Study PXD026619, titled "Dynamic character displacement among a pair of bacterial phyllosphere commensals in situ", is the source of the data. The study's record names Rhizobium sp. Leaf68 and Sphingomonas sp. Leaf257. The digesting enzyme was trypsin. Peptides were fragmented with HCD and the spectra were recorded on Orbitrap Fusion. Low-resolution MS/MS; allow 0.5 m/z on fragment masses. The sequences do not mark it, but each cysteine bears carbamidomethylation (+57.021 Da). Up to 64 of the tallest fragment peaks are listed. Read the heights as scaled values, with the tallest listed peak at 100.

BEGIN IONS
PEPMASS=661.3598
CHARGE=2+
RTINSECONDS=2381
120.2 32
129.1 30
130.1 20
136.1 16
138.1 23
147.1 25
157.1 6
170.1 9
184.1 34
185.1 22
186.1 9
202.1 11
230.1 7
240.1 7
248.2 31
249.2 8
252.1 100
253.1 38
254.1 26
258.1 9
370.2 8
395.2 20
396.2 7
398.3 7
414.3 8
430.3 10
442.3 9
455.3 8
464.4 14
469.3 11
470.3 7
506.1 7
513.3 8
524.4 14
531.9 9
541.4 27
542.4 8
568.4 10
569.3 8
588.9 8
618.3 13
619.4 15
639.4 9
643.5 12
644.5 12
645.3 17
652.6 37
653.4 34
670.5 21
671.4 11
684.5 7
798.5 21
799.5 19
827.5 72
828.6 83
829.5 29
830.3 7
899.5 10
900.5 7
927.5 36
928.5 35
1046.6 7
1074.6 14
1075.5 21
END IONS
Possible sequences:
1) RLTGIEQEFTK	99%
Molecular formula: C58H96N16O19 | Matched intensity: 30% | Cleavages seen: 6 of 10 | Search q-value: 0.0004 | Precursor neutral mass: 1320.705 Da
Interpreted peaks: F immonium (120.2) | a1 or y1-H2O (129.1) | y1 (147.1) | y2-H2O (230.1) | y2 (248.2) | y3 (395.2) | y3 M+1 (396.2) | b8++ (464.4) | y4 or b5-NH3 (524.4) | b5 (541.4) | b5 M+1 (542.4) | prec-H2O++ (652.6) | b6 (670.5) | b6 M+1 (671.4) | b7 (798.5) | a8 (899.5) | b8 (927.5) | a9 (1046.6) | b9 (1074.6)